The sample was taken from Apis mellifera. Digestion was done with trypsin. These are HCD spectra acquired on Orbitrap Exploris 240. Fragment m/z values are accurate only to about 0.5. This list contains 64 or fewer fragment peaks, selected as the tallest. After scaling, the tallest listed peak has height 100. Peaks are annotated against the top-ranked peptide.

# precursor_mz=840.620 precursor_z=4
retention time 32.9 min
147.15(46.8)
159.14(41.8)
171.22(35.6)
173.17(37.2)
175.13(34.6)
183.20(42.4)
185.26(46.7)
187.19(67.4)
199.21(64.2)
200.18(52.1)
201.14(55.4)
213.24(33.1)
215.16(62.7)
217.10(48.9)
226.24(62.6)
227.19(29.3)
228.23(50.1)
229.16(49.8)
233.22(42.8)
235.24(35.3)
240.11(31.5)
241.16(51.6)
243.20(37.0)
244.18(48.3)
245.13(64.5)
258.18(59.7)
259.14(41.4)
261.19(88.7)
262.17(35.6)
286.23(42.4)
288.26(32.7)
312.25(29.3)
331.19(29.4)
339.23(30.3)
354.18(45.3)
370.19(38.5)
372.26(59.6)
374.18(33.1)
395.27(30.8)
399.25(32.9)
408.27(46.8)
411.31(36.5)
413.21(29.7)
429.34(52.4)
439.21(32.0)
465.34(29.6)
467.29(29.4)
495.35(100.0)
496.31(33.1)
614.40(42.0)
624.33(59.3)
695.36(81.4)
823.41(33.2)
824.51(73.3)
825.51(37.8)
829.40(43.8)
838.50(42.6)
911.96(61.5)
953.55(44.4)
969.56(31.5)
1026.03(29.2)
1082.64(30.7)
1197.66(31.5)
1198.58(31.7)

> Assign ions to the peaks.
147.15 is y1; 261.19 is y2; 408.27 is y3; 495.35 is y4; 624.33 is y5; 695.36 is y6; 824.51 is y7; 953.55 is y8; 1197.66 is y10; 258.18 is b2; 372.26 is b3; 838.50 is b14^2+; 911.96 is b15^2+; 354.18 is b3-H2O; 467.29 is b4-H2O; 496.31 is y4 isotope; 825.51 is y7 isotope

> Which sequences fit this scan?
EQNIHSGEQEEHQEFINLDEEEAESFNK
P(correct): 0.99

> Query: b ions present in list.
b2, b3, b14 and b15.